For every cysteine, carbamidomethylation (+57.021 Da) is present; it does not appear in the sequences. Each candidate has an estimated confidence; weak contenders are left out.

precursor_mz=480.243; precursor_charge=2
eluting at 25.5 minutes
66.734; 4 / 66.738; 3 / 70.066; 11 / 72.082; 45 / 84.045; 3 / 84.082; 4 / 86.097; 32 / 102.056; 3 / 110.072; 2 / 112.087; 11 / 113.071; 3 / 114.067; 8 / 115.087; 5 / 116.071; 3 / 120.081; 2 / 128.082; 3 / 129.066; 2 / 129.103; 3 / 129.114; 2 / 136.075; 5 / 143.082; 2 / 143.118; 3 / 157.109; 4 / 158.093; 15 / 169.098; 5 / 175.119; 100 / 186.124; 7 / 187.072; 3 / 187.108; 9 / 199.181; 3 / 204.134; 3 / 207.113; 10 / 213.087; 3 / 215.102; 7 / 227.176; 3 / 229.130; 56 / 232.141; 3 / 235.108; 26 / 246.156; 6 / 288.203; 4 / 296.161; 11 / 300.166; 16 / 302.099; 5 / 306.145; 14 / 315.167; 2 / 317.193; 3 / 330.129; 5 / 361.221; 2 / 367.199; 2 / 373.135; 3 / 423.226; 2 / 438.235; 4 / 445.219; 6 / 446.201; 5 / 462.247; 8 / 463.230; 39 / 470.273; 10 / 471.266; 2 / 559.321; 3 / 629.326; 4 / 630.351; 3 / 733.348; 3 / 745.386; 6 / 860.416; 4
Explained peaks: {"y1": 175.119, "y2": 246.156, "b3": 373.135, "y1-H2O": 157.109, "y1-NH3": 158.093, "y2-NH3": 229.130, "y4-H2O": 470.273, "imm(V)": 72.082, "imm(E-H2O)": 84.045, "imm(L/I)": 86.097, "imm(E)": 102.056, "imm(R-NH3)": 112.087, "imm(R)": 129.114}
Ranked matches:
1) DQEVIEAR, 0.65

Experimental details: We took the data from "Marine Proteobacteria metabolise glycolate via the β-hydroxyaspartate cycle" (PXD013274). The sample was taken from Paracoccus denitrificans PD1222. Recorded for this sample: strain: PD1222; material: cells; time: mid-exponential phase; extract: SDS lysate, tryptic peptides (SP3). Enzyme used for proteolysis: trypsin. Acquisition instrument: Q Exactive.